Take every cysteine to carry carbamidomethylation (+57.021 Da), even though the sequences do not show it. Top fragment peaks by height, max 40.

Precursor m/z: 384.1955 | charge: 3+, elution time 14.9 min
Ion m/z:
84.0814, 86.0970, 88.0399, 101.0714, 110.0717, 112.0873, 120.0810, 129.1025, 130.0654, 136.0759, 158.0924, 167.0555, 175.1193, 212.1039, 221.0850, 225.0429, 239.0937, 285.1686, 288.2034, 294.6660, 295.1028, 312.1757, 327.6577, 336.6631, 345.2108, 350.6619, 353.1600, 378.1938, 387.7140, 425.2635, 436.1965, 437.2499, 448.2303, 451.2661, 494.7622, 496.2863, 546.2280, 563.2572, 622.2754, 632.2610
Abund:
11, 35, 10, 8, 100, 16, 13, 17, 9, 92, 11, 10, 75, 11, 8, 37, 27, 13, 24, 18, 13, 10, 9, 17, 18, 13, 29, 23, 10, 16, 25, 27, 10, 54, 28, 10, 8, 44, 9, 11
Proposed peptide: RQYDHYLR 99%
Chemical formula: C51H75N17O14
Calculated mass: 1149.5679 Da
Share of listed intensity explained: 60%
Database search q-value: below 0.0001
From protein: HTH tetR-type domain-containing protein (FRAAL2521, Q0RMS9)
Organism: Frankia alni
Residues the ladder does not order: R1-Q2
Labelled peaks: 86.0970 immonium L/I, 88.0399 immonium D, 101.0714 immonium Q, 110.0717 immonium H, 112.0873 immonium R-NH3, 136.0759 immonium Y, 158.0924 y1-NH3, 175.1193 y1, 285.1686 b2, 288.2034 y2, 294.6660 y4(2+), 350.6619 b5(2+), 378.1938 precursor-H2O(3+), 448.2303 b3, 451.2661 y3, 546.2280 b4-NH3, 563.2572 b4

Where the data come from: Species of origin: Frankia alni ACN14a. Experimental condition: strain: ACN14a. The enzyme used for digestion was trypsin. Acquired on Q Exactive.